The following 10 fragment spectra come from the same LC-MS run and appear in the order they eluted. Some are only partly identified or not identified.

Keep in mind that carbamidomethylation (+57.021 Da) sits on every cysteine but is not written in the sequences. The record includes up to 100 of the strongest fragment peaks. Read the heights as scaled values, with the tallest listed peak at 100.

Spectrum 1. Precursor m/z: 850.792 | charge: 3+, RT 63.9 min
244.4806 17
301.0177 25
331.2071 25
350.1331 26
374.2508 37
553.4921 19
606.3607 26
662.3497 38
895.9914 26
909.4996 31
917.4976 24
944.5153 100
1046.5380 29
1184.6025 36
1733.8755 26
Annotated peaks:
m/z 374.25: y3 +ARK
m/z 917.50: y8
m/z 1046.54: y9 +E
m/z 895.99: y17++
m/z 944.52: y18++ +P
m/z 662.35: b6
m/z 350.13: internal AYD
Top candidate: KAYDALPPGGALIVHESLIDDARK with an M+1 precursor
Conf.: 60%
Close rivals: anything else (40%)

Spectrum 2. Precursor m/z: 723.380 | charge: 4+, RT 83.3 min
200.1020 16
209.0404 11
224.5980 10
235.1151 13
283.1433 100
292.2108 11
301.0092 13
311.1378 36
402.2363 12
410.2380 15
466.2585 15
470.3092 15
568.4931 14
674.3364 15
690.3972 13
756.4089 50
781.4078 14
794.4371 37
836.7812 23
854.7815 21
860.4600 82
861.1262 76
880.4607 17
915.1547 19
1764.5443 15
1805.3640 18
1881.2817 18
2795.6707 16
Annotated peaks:
m/z 402.24: y6++
m/z 466.26: y7++ +Q
m/z 880.46: y15++
m/z 756.41: y19+++
m/z 836.78: y21+++ +QL
m/z 860.46: y22+++ +A
m/z 311.14: b2 +FY
m/z 283.14: a2
m/z 200.10: internal AQ
Top candidate: FYAQLVHDRPTILAFGEQLPFRDR with an M+1 precursor
Conf.: 80%
Close rivals: anything else (20%)

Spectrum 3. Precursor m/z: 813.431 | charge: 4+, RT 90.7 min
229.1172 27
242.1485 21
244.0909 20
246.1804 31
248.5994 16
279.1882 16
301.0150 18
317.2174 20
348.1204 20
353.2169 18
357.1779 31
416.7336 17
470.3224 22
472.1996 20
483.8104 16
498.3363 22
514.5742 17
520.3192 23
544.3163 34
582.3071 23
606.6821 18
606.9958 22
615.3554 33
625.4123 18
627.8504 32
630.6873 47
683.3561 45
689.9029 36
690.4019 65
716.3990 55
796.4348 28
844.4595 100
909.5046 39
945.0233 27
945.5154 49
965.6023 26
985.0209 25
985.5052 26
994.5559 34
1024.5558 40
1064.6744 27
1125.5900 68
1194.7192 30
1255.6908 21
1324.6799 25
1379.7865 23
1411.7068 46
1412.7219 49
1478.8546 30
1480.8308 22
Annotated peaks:
m/z 544.32: y5
m/z 615.36: y6 +A
m/z 716.40: y7 +T
m/z 844.46: y9 +GA
m/z 520.32: b5
m/z 627.85: b13++
m/z 909.50: b18++
m/z 945.02: b19++ +A
m/z 994.56: b20++ +V
m/z 242.15: internal AAV
m/z 348.12: internal AM[Oxidation]E
Top candidate: ILGVHIVGAHAADLIHEAAVAM[Oxidation]EAGATAGQLAR with an M+1 precursor
Conf.: 90%

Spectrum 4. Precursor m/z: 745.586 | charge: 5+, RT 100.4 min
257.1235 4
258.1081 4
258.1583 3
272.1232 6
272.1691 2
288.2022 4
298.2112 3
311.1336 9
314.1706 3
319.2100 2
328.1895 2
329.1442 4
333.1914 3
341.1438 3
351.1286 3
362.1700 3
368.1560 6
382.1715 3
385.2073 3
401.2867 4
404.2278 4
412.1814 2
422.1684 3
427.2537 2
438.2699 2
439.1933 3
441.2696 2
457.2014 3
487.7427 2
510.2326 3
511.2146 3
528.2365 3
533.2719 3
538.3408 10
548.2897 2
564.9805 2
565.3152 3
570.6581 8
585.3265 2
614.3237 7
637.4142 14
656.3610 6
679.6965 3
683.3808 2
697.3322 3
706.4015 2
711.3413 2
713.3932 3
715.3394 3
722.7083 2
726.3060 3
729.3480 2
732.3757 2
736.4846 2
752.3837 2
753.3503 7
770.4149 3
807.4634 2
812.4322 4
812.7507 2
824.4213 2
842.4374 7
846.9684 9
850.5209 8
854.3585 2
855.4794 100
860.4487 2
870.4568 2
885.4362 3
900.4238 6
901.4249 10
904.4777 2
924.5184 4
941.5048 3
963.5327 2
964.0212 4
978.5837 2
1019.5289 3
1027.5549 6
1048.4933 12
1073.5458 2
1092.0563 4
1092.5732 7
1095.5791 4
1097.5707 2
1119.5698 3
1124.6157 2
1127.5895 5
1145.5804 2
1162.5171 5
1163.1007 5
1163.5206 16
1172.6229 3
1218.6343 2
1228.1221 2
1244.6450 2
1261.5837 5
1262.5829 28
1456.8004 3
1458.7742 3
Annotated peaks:
m/z 288.20: y2 +LR
m/z 401.29: y3 +L
m/z 538.34: y4 +H
m/z 637.41: y5 +V
m/z 319.21: y5++
m/z 736.48: y6 +V
m/z 850.52: y7 +N
m/z 978.58: y8 +Q
m/z 1456.80: y12
m/z 855.48: y14++ +PR
m/z 570.66: y14+++
m/z 1027.55: y17++ +QTD
m/z 1092.06: y18++ +E
m/z 1127.59: y19++ +A
m/z 1163.10: y20++ +A
m/z 298.21: b3 +LLA
m/z 427.25: b4 +E
m/z 585.33: b6 +AS
m/z 656.36: b7 +A
m/z 842.44: b8 +W
m/z 941.50: b9 +V
m/z 1145.58: b31+++
m/z 846.97: y14-NH3++
m/z 904.48: y15-NH3++
m/z 1218.63: y21-NH3++
m/z 824.42: b8-H2O
m/z 257.12: internal QQ
m/z 258.11: internal EQ
m/z 272.12: internal AEA
m/z 311.13: internal AEQ-H2O
m/z 314.17: internal LAE
m/z 329.14: internal AEQ
m/z 385.21: internal LAEA
m/z 457.20: internal AEQQ
m/z 510.23: internal YFAQ
m/z 732.38: internal PRPYFA
Top candidate: LLAEASAWVAEQQAAEQTDPRPYFAQNVVHLLR with an M+2 precursor
Conf.: 98%

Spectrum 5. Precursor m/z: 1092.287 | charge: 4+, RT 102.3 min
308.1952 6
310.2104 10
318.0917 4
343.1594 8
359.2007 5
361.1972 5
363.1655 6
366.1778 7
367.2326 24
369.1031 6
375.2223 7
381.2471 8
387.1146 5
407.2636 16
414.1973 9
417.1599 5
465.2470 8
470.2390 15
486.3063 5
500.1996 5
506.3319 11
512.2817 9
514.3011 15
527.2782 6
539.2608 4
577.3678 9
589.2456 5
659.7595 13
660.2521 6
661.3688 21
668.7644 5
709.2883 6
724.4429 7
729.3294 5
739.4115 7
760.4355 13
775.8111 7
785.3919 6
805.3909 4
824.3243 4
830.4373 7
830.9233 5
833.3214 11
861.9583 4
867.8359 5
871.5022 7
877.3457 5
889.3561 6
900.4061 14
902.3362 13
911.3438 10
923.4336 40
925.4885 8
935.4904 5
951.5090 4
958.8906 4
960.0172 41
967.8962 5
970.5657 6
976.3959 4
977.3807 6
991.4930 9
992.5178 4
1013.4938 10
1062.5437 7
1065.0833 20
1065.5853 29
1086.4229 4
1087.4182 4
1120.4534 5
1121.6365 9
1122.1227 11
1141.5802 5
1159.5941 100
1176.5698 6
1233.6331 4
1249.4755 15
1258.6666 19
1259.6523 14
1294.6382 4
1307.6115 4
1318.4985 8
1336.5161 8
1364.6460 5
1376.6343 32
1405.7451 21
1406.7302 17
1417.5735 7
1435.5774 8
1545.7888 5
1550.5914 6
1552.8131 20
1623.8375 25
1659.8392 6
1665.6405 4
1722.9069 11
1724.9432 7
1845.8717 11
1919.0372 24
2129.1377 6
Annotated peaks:
m/z 375.22: y3 +DIK
m/z 512.28: y4 +H
m/z 739.41: y6 +NL
m/z 925.49: y7 +W
m/z 1062.54: y8 +H
m/z 1159.59: y9 +P
m/z 1258.67: y10 +V
m/z 1405.75: y11 +F
m/z 1552.81: y12 +F
m/z 1623.84: y13 +A
m/z 1722.91: y14 +V
m/z 861.96: y14++
m/z 1919.04: y16 +PV
m/z 960.02: y16++
m/z 2129.14: y18 +PI
m/z 1065.08: y18++
m/z 1121.64: y19++ +L
m/z 871.50: y23+++
m/z 363.17: b3 +YAQ
m/z 729.33: b7
m/z 889.36: b8 +C
m/z 976.40: b9 +S
m/z 1120.45: b11 +GS
m/z 1249.48: b12 +E
m/z 1336.52: b13 +S
m/z 668.76: b13++
m/z 1435.58: b14 +V
m/z 1550.59: b15 +D
m/z 775.81: b15++
m/z 1665.64: b16 +D
m/z 833.32: b16++
m/z 361.20: y6-H2O++
m/z 1141.58: y9-H2O
m/z 951.51: y16-NH3++
m/z 1318.50: b13-H2O
m/z 659.76: b13-H2O++
m/z 660.25: b13-NH3++
m/z 1417.57: b14-H2O
m/z 709.29: b14-H2O++
m/z 824.32: b16-H2O++
m/z 867.84: b17-H2O++
m/z 911.34: b18-H2O++
m/z 967.90: b19-H2O++
m/z 308.20: internal PIP
m/z 310.21: internal VLP
m/z 318.09: internal DDS
m/z 366.18: internal AFF
m/z 367.23: internal PVVA
m/z 381.25: internal AVLP
m/z 407.26: internal PIPV
m/z 417.16: internal SVDD
m/z 465.25: internal VAFF
m/z 506.33: internal PIPVV
m/z 514.30: internal PVVAF
m/z 577.37: internal PIPVVA
m/z 661.37: internal PVVAFF
m/z 1065.59: y18++ isotope
Top candidate: YAQTGAHCSGSESVDDSSLAVLPIPVVAFFVPHWNLHDIK with an M+2 precursor
Conf.: 99%

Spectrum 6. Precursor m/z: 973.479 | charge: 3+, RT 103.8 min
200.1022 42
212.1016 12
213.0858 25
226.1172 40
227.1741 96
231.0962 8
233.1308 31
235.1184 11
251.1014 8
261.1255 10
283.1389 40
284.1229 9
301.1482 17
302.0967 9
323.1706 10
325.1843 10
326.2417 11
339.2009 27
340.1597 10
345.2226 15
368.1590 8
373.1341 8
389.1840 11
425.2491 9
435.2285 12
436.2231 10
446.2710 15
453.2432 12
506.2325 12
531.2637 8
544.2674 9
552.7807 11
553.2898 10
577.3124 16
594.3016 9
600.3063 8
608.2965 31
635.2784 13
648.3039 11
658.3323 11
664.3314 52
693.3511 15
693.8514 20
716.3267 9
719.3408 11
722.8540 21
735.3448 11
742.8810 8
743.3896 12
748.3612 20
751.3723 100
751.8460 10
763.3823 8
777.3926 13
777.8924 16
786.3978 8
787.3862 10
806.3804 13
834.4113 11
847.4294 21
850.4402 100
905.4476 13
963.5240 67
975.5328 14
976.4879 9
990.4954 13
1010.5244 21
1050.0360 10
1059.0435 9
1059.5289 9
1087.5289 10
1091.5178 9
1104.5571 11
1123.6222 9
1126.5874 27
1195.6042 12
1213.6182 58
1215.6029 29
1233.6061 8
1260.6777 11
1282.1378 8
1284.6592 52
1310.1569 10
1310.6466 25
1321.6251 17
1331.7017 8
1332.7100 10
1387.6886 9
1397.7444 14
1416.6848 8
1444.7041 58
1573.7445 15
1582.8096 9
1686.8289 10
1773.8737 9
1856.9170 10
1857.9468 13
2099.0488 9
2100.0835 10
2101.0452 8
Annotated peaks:
m/z 345.22: y3 +GLR
m/z 446.27: y4 +T
m/z 577.31: y5 +M
m/z 751.37: y7 +SS
m/z 850.44: y8 +V
m/z 963.52: y9 +L
m/z 1126.59: y10 +Y
m/z 1213.62: y11 +S
m/z 1284.66: y12 +A
m/z 1397.74: y13 +L
m/z 1582.81: y15 +NA
m/z 200.10: b2 +AQ
m/z 301.15: b3 +T
m/z 1195.60: y11-H2O
m/z 2099.05: y20-NH3
m/z 1050.04: y20-NH3++
m/z 283.14: b3-H2O
m/z 284.12: b3-NH3
m/z 716.33: b14-H2O++
m/z 751.85: b15-H2O++
m/z 648.30: internal PHADLN
Top candidate: AQTEGEVSPHADLNALASYLVSSMTGLR with an M+1 precursor
Conf.: 55%
Close rivals: AQTEGEVSPHADLN[Deamidated]ALASYLVSSMTGLR (30%); anything else (15%)

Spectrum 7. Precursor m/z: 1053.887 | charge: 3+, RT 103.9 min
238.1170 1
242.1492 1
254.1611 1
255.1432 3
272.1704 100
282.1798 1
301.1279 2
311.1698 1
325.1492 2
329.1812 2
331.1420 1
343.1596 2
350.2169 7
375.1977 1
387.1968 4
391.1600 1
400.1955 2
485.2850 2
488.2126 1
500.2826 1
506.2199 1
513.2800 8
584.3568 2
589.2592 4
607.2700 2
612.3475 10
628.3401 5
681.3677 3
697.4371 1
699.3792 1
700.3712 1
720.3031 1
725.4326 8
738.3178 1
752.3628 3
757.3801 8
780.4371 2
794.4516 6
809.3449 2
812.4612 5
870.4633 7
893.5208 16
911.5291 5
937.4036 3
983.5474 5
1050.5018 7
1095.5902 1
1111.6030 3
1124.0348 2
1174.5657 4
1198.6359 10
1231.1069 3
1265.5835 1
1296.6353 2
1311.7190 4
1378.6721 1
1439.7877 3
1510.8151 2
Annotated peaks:
m/z 272.17: y2 +PR
m/z 387.20: y3 +D
m/z 500.28: y4 +L
m/z 628.34: y5 +Q
m/z 757.38: y6 +E
m/z 870.46: y7 +L
m/z 983.55: y8 +L
m/z 1111.60: y9 +Q
m/z 1198.64: y10 +S
m/z 1311.72: y11 +L
m/z 1439.79: y12 +Q
m/z 1510.82: y13 +A
m/z 350.22: b3 +LVH
m/z 513.28: b4 +Y
m/z 612.35: b5 +V
m/z 725.43: b6 +L
m/z 812.46: b7 +S
m/z 911.53: b8 +V
m/z 254.16: y2-H2O
m/z 255.14: y2-NH3
m/z 794.45: b7-H2O
m/z 893.52: b8-H2O
m/z 485.29: a4
m/z 584.36: a5
m/z 697.44: a6
m/z 242.15: internal QL
m/z 301.13: internal HY
m/z 311.17: internal QLS-H2O
m/z 329.18: internal QLS
m/z 331.14: internal MAQ
m/z 343.16: internal PTGS
m/z 400.20: internal VHY
m/z 506.22: internal PTGSY
m/z 607.27: internal PTGSYT
Top candidate: LVHYVLSVPTGSYTMAQLSQLLEQLDPR with an M+1 precursor
Conf.: 99%

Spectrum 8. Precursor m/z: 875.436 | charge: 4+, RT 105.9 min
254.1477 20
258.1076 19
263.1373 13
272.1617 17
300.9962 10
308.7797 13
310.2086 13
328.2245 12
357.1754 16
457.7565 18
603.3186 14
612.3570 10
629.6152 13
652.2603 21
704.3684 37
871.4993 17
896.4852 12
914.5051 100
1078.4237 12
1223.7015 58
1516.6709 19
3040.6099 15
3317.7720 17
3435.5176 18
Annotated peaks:
m/z 603.32: y6
m/z 704.37: y7 +T
m/z 914.51: y9 +PI
m/z 457.76: y9++
m/z 1223.70: y12 +PVL
m/z 612.36: y12++
m/z 652.26: b11++
m/z 896.49: y9-H2O
m/z 254.15: internal GLT-H2O
m/z 258.11: internal QE
m/z 272.16: internal GLT
m/z 357.18: internal VQE
Top candidate: GDCTWHEFAQAIVQEMGLTVPVLPITTAQAGR with an M+2 precursor
Conf.: 60%
Close rivals: anything else (40%)

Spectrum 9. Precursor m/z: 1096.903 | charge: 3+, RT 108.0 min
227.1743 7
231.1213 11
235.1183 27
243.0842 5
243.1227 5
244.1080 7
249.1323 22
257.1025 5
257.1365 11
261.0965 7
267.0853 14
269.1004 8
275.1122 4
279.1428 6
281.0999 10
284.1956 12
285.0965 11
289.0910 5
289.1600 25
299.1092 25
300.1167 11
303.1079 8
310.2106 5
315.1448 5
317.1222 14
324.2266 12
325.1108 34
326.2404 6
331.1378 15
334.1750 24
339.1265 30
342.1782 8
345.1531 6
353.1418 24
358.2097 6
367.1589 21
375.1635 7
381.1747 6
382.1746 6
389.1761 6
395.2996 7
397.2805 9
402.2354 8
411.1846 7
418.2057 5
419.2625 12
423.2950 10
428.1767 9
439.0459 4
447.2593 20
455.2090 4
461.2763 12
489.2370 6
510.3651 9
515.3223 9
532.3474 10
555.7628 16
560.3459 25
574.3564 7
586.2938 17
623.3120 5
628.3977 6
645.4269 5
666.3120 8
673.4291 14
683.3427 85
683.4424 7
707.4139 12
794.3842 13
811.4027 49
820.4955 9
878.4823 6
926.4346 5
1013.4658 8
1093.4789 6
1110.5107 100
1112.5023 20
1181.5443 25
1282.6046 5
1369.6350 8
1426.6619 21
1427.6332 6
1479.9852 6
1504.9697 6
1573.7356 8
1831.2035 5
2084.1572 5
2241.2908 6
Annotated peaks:
m/z 289.16: y2 +NR
m/z 418.21: y3 +E
m/z 489.24: y4 +A
m/z 586.29: y5 +P
m/z 683.34: y6 +P
m/z 342.18: y6++
m/z 811.40: y7 +Q
m/z 926.43: y8 +D
m/z 1013.47: y9 +S
m/z 1110.51: y10 +P
m/z 555.76: y10++
m/z 1181.54: y11 +A
m/z 1282.60: y12 +T
m/z 1369.64: y13 +S
m/z 1426.66: y14 +G
m/z 1573.74: y15 +F
m/z 334.18: b3 +YAV
m/z 447.26: b4 +L
m/z 560.35: b5 +L
m/z 673.43: b6 +L
m/z 820.50: b7 +F
m/z 666.31: y6-NH3
m/z 794.38: y7-NH3
m/z 455.21: y8-NH3++
m/z 1093.48: y10-NH3
m/z 419.26: a4
m/z 532.35: a5
m/z 227.17: internal LL
m/z 244.11: internal GW
m/z 284.20: internal AVL
m/z 300.12: internal PSD
m/z 315.14: internal WQ
m/z 324.23: internal PLL
m/z 358.21: internal LFP
m/z 397.28: internal AVLL
m/z 423.30: internal PLLV
m/z 428.18: internal PSDQ
Top candidate: YAVLLLFPLLVGWQTFGSTAPSDQPPAENR with an M+1 precursor
Conf.: 98%

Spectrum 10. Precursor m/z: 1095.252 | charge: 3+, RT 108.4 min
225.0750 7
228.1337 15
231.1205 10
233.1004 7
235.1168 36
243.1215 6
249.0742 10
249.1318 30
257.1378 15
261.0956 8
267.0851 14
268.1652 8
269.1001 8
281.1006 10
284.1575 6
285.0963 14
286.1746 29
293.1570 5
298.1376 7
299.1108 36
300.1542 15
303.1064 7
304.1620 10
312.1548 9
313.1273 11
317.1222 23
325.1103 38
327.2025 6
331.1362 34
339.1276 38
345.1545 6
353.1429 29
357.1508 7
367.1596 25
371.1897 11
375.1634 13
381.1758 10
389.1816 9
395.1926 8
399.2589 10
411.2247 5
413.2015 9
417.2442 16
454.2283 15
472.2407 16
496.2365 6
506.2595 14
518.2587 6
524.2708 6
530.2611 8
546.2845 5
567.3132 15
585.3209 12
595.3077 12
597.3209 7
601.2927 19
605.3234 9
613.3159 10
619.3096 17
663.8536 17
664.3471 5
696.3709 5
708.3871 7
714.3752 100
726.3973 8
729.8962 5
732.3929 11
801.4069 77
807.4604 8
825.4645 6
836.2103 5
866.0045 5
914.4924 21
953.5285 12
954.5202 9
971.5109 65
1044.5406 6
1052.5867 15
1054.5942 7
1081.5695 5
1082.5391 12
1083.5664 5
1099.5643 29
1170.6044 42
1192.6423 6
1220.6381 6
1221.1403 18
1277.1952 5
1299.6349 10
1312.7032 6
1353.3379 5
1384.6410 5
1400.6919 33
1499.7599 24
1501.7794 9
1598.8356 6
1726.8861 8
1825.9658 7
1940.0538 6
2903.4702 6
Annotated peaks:
m/z 304.16: y2 +ER
m/z 417.24: y3 +I
m/z 546.28: y4 +E
m/z 714.38: y6 +PA
m/z 801.41: y7 +S
m/z 914.49: y8 +L
m/z 971.51: y9 +G
m/z 1099.56: y10 +Q
m/z 1170.60: y11 +A
m/z 1299.63: y12 +E
m/z 1400.69: y13 +T
m/z 1499.76: y14 +V
m/z 1598.84: y15 +V
m/z 1726.89: y16 +Q
m/z 1825.97: y17 +V
m/z 286.17: b3 +TIA
m/z 399.26: b4 +I
m/z 585.32: b6 +DA
m/z 732.39: b7 +F
m/z 696.37: y6-H2O
m/z 1081.57: y10-H2O
m/z 1082.54: y10-NH3
m/z 268.17: b3-H2O
m/z 567.31: b6-H2O
m/z 298.14: internal PAE
m/z 300.15: internal AID
m/z 312.15: internal PDV
m/z 327.20: internal VQV
m/z 371.19: internal AIDA
m/z 411.22: internal PAEI
m/z 413.20: internal PDVT
m/z 613.32: internal PDVTTV
Top candidate: TIAIDAFPDVTTVLVQVVTEAQGLSPAEIER with an M+1 precursor
Conf.: 99%

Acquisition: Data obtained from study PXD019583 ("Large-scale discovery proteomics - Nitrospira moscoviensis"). organism=Nitrospira moscoviensis. Experimental condition: run type: fraction series; strain: M-1; genome: NZ_CP011801.1; material: cells; medium: NOB mineral salts medium with nitrite; setting: membrane bioreactor, steady state; extract: soluble protein fraction, high pH reversed-phase fractionated; fraction: high pH fraction 8. Proteins were cut into peptides with trypsin. Which instrument? Q Exactive.